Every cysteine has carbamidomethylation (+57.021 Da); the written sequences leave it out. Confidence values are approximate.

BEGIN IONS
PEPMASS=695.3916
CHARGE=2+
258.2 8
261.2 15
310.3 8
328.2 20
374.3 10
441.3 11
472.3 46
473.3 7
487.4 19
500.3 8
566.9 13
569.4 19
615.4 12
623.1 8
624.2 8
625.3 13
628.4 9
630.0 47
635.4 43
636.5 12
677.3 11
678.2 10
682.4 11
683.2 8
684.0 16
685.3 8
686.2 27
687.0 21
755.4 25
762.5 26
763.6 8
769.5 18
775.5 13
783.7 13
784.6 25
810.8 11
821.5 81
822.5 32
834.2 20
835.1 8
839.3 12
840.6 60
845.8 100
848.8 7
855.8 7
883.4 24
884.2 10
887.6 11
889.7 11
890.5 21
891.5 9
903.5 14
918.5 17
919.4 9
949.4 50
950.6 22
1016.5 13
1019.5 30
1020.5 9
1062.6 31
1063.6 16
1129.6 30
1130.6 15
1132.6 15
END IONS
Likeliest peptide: SGILEQFQLINK - 99%
Modifications: none
Theoretical neutral mass: 1388.7664 Da
Mass error: +1.6 ppm
Explained intensity: 27%
Precursor neutral mass: 1388.769 Da
Ion assignments: 472.3 a5, 1129.6 b10, 1019.5 y8, 762.5 y6, 890.5 y7, 487.4 y4, 261.2 y2, 1132.6 y9, 1130.6 b10 isotope, 903.5 b8, 1016.5 b9, 566.9 y9++, 775.5 b7, 615.4 y5, 374.3 y3, 891.5 y7 isotope, 1020.5 y8 isotope, 628.4 b6, 763.6 y6 isotope, 258.2 b3, 500.3 b5

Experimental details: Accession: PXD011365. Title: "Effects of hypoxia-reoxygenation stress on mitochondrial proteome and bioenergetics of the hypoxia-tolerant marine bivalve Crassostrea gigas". The sample originates from Magallana gigas. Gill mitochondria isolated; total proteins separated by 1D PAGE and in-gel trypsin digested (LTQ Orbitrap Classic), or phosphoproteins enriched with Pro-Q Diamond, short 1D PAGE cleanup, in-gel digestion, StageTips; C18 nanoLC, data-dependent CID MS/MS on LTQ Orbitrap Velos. Conditions of this sample: material: gill mitochondria; extract: phosphoprotein-enriched mitochondrial proteins. Peptides were produced with trypsin as the protease. Expect fragment mass errors of up to 0.5 m/z.